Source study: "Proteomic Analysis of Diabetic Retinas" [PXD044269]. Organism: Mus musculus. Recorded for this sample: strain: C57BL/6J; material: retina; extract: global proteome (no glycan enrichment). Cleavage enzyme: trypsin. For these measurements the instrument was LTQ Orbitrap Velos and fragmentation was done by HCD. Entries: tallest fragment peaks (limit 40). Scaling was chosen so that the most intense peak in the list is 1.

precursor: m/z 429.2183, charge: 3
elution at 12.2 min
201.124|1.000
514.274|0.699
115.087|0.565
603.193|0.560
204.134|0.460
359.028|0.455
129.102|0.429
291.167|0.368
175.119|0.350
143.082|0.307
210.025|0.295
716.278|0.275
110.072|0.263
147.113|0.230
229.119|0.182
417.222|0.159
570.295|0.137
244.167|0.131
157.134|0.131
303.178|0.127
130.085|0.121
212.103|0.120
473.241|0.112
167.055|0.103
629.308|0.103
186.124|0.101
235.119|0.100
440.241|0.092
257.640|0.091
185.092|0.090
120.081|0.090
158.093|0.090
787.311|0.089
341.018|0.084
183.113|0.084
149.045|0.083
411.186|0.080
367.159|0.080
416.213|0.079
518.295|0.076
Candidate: ASATTAVNPGPDGK (prob. 90%)
Monoisotopic mass: 1284.6310 Da; Explained intensity: 20%; Observed mass: 1284.633 Da; Order not fixed by the main ion series: A1-N8, P11-D12
Fragment assignments: 129.102 [y1-H2O] | 130.085 [y1-NH3] | 147.113 [y1] | 186.124 [y2-H2O] | 204.134 [y2] | 212.103 [b3-H2O] | 416.213 [y4] | 473.241 [y5] | 570.295 [y6]